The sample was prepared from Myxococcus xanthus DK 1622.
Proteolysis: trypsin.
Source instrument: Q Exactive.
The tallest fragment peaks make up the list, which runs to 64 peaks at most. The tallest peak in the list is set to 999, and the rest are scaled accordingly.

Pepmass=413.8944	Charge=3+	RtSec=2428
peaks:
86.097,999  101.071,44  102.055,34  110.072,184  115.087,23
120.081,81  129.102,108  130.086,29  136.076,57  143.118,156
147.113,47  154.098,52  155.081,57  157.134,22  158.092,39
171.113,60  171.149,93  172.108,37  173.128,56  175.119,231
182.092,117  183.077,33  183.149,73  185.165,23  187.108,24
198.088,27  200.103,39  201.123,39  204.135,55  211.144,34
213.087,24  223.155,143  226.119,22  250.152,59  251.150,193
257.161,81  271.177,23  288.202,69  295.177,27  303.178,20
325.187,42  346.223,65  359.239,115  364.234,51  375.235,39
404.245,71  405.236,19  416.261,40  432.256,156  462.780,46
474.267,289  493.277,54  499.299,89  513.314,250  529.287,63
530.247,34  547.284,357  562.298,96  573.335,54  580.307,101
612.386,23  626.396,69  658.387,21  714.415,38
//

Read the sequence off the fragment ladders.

Precursor at m/z 413.8944 and 3+, hence neutral mass 1238.661 Da.

y series, C-terminal residue first, counted from water plus a proton (19.018):
y1 175.119: +156.101 = R
y2 288.202: +113.083 = L/I
y3 375.235: +87.033 = S
y4 432.256: +57.021 = G
y5 547.284: +115.028 = D
Interval from the last y ion to the full peptide (MH+): 692.38 = a gap, left open

b-ion ladder, read starting at the N-terminus, from a single proton (1.007):
b2 251.150: +250.143 = perhaps H + L/I (order unknown)
b3 364.234: +113.084 = L/I
b4 493.277: +129.043 = E
b5 580.307: +87.030 = S

Across the two ladders, b 580.307 to the complement of y 547.284: 113.08 = L/I

Result: <gap 250.143>LESLDGSLR, incomplete where a mass is shown. Mass does not tell L from I, so L stands for either.

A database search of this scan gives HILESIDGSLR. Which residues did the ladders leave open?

The gap of 250.143 is HI, calculated 250.143.
The whole peptide comes to 1238.662 Da, against 1238.661 measured.

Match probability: 0.99
Ion assignments: 86.097 immonium L/I | 547.284 y5 | 175.119 y1 | 251.150 b2 | 110.072 immonium H | 432.256 y4 | 223.155 a2 | 580.307 b5 | 562.298 b5-H2O | 288.202 y2 | 346.223 b3-H2O | 173.128 internal SI-CO | 493.277 b4 | 364.234 b3 | 158.092 y1-NH3 | 201.123 internal SI | 375.235 y3 | 102.055 immonium E | 271.177 y2-NH3